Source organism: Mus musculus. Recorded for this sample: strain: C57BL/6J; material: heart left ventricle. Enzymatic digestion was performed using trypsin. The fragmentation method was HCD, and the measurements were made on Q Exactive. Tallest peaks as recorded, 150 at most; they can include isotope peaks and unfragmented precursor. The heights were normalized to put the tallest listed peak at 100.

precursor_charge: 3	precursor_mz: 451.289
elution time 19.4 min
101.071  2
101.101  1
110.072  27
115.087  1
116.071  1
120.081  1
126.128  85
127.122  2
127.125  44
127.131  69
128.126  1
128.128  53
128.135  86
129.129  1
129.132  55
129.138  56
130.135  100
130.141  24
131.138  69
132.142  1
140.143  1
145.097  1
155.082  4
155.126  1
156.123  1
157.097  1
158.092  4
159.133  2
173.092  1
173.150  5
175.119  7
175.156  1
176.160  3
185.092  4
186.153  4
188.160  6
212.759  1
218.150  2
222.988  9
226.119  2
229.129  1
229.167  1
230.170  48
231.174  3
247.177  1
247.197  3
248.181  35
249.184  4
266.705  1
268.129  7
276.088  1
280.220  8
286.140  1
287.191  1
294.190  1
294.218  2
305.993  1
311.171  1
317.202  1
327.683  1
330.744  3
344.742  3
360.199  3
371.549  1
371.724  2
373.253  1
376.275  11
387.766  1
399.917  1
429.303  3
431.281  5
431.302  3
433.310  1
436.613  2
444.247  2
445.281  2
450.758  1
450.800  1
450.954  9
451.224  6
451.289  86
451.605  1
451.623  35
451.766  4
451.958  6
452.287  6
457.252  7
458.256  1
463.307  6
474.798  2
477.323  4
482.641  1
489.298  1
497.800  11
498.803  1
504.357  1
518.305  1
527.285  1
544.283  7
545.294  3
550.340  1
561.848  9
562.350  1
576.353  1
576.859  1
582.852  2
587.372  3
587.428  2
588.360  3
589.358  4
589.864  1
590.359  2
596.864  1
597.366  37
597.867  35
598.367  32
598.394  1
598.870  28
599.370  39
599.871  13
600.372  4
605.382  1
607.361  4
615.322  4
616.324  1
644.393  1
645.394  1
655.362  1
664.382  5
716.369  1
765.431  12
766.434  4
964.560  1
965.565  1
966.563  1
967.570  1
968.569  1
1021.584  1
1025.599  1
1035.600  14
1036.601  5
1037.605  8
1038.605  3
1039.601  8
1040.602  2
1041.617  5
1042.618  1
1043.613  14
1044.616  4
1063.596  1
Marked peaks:
mz,ion
126.128,reporter
127.122,reporter
127.125,reporter
127.131,reporter
128.126,reporter
128.128,reporter
128.135,reporter
129.129,reporter
129.132,reporter
129.138,reporter
130.135,reporter
130.141,reporter
131.138,reporter
132.142,reporter isotope
230.170,cleaved tag
231.174,cleaved tag isotope
294.218,b1++
344.742,b2++
373.253,b3++
376.275,y1
445.281,b5++
451.289,parent+++
451.623,parent+++ isotope
451.958,parent+++ 2nd isotope
463.307,y2
550.340,y3
587.428,b1
607.361,y4
664.382,y5
765.431,y6
766.434,y6 isotope
Proposed peptide: (+229.16)-K(+229.16)TGGSSK(+229.16)
Certainty: very likely, 90%
Competing matches: nothing close
Chemical formula: C50[13C]12H109N12[15N]3O17
Calculated monoisotopic mass: 1350.8439 Da
Matched intensity: 61%
Backbone bonds with an ion: 6 of 6
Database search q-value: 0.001